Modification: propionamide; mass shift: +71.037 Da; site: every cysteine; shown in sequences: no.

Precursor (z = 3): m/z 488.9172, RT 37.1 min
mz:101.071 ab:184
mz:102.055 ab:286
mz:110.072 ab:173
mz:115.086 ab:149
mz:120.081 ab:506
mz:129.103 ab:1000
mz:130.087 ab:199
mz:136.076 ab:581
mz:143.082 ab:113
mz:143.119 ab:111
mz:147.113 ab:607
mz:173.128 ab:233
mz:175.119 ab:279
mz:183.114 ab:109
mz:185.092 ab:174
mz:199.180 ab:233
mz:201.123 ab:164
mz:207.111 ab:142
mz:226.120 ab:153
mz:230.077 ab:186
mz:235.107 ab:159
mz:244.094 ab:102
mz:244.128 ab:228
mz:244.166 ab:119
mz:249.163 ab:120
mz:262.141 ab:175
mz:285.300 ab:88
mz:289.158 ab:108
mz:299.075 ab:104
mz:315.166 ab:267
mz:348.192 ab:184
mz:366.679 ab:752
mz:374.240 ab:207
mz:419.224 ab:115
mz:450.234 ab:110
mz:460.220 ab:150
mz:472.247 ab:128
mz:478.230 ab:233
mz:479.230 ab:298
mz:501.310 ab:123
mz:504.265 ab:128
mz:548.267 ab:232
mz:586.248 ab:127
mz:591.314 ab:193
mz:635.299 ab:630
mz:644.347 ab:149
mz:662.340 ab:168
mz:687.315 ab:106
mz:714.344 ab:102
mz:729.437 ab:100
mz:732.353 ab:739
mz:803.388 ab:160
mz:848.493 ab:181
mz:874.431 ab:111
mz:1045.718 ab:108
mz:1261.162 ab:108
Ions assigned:
115.086 int. AA-28
129.103 y1-18
130.087 y1-17
136.076 Imm-Y
143.082 int. AA
147.113 y1
185.092 int. PS
207.111 int. AY-28
226.120 b3-18
235.107 int. AY
244.128 b3
262.141 y2
315.166 b4
348.192 int. AYI
366.679 y8^2+
450.234 a5
460.220 b5-18
478.230 b5
548.267 y6
591.314 b6
635.299 y7
644.347 b7-18
714.344 y8-18
732.353 y8
803.388 y9
874.431 y10
Interpretation: SGVAYIAAPSGSAADK (0.99)
Mods: none
Elemental formula: C63H101N17O23
Calculated monoisotopic mass: 1463.7256 Da
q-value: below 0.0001
Measured neutral mass: 1463.730 Da

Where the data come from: The sample is from Bos taurus. Sample details: strain: German Holstein; material: kidney cortex and medulla; medium: total mixed ration, 15% crude protein. Proteins were subjected to digestion with trypsin. MS/MS acquired on Q Exactive HF.